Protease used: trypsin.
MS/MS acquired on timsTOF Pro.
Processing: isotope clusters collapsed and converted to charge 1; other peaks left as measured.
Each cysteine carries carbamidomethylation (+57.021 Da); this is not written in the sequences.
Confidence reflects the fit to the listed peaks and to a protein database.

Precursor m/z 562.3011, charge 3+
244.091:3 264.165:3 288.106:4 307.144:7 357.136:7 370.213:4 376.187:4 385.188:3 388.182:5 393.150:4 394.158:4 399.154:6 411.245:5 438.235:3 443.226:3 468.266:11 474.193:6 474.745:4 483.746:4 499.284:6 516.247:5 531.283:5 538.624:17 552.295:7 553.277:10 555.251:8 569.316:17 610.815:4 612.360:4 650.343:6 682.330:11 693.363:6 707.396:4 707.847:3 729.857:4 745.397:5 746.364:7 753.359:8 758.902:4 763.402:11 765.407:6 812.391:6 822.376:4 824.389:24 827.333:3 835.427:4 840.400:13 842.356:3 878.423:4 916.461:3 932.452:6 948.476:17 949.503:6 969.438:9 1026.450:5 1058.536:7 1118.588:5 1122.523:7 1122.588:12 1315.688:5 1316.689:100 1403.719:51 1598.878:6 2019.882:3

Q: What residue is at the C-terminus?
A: Arginine (R).

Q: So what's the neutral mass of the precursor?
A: By the relation M = (m/z − 1.00728) × 3, M is 1683.881 Da.

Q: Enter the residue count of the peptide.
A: Residues: 17.

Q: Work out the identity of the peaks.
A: 1316.69 is y13 | 1403.72 is y14 | 569.32 is y5 | 538.62 is y16(3+) | 948.48 is y9 | 763.40 is y7 | 468.27 is y4 | 552.30 is y5-17 | 746.36 is y7-17 | 650.34 is y13-17(2+) | 693.36 is y14-18(2+) | 745.40 is y7-18 | 531.28 is y10(2+) | 1118.59 is y11 | 411.25 is y3 | 474.75 is y9(2+) | 758.90 is y15(2+)

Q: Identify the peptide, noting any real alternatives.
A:
  APLSPTGLGQGHTGHVR, 99%